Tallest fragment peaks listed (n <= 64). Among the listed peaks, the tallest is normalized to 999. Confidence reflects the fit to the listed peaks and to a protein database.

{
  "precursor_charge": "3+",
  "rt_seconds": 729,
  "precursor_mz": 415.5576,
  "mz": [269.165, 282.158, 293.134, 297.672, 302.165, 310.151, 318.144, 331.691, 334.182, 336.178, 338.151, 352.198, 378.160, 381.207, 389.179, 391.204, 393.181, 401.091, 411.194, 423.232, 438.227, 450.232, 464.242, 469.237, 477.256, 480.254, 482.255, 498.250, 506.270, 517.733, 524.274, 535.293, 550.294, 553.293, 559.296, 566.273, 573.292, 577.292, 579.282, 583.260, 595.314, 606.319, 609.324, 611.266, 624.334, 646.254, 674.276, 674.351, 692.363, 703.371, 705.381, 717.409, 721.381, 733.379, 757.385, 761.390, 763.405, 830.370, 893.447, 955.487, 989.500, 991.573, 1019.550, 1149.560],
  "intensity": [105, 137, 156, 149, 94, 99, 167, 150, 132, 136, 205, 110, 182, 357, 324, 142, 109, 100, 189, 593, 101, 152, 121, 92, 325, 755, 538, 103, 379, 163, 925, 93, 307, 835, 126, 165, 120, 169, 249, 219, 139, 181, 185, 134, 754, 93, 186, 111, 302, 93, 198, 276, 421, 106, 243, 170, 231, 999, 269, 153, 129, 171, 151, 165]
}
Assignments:
| m/z | ion |
|---|---|
| 381.207 | y3+ +YAK |
| 482.255 | y4+ +T |
| 553.293 | y5+ +A |
| 624.334 | y6+ +A |
| 721.381 | y7+ +P |
| 893.447 | y9+ +AT |
| 352.198 | b3+ +ITH |
| 423.232 | b4+ +A |
| 524.274 | b5+ +T |
| 692.363 | b7+ +PA |
| 763.405 | b8+ +A |
| 464.242 | y4-H2O+ |
| 535.293 | y5-H2O+ |
| 606.319 | y6-H2O+ |
| 703.371 | y7-H2O+ |
| 438.227 | y9-H2O++ |
| 334.182 | b3-H2O+ |
| 506.270 | b5-H2O+ |
| 302.165 | b6-H2O++ |
| 674.351 | b7-H2O+ |
| 411.194 | int. THAT |
ID: ITHATPAATYAK
Match probability: 0.50
Not ruled out: LTHATPAATYAK (confidence 0.50)

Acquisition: The sample was digested using trypsin. Run on timsTOF Pro.